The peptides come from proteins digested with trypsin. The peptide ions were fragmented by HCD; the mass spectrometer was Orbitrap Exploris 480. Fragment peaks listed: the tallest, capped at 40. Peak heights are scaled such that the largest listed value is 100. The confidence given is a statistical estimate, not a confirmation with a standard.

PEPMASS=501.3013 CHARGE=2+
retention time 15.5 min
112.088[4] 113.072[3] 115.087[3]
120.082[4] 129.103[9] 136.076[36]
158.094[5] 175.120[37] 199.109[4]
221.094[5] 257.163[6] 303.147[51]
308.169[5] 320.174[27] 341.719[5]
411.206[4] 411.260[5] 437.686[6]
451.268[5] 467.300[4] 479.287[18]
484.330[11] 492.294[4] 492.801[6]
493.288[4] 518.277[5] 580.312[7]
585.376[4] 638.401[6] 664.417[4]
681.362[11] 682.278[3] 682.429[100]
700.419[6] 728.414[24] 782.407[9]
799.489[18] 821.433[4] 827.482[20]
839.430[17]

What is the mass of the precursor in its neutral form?
1000.588 Da, found by subtracting 1.00728 from the m/z and multiplying the difference by 2.

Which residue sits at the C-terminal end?
Arginine, written R.

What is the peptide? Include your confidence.
  YRPTPLVR 99%

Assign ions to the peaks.
- y1, 175.120
- y4, 484.330
- y5, 585.376
- y6, 682.429
- y6^2+, 341.719
- b2, 320.174
- b4, 518.277
- b5^2+, 308.169
- b6, 728.414
- b7, 827.482
- y1-17, 158.094
- y2-17, 257.163
- y4-17, 467.300
- y6-18, 664.417
- y7-17^2+, 411.260
- b2-17, 303.147
- a6, 700.419
- a7, 799.489
- precursor-18^2+, 492.294
- int(PT), 199.109
- imm. R-17, 112.088
- imm. Y, 136.076

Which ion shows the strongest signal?
Ion y6 is the peak at m/z 682.429: the last 6 residues (PTPLVR), charge 1+.